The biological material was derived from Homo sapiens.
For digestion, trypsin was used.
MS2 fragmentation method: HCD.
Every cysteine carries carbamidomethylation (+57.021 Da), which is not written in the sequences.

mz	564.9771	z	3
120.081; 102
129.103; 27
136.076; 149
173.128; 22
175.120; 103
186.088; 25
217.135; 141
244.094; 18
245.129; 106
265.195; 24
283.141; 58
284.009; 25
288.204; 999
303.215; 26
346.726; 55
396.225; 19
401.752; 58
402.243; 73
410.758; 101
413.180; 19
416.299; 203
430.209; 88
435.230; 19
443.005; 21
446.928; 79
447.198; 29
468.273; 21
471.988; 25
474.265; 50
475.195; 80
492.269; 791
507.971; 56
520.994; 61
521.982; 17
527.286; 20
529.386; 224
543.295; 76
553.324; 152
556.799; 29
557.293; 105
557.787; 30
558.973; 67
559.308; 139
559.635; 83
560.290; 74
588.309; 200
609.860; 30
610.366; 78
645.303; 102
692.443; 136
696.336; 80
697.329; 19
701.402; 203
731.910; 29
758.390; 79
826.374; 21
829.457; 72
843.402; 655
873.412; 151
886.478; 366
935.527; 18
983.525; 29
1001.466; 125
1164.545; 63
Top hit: [Gln->pyro-Glu]-QPEHLGLDQYIIKR
Confidence: high
Molecular formula: C77H121N21O22; Calculated mass: 1691.8995 Da; Precursor mass error: +5.9 ppm; Share of listed intensity explained: 30%; Bond coverage: 10 of 13; Protein: Calcium uptake protein 1, mitochondrial (MICU1, Q9BPX6); Organism: Homo sapiens; Stretches of unproven order: Q1-H4
What each peak is: imm(Y) = 136.076, y1 = 175.120, y4^2 = 265.195, y2 = 303.215, y5^2 = 346.726, y6-17^2 = 402.243, y6^2 = 410.758, y3 = 416.299, a4 = 447.198, y7^2 = 468.273, b4 = 475.195, y4 = 529.386, y9^2 = 553.324, parent-18^3 = 558.973, parent-17^3 = 559.308, y10^2 = 609.860, b6 = 645.303, y5 = 692.443, b7 = 758.390, b8 = 873.412, y7 = 935.527, b9 = 1001.466, b10 = 1164.545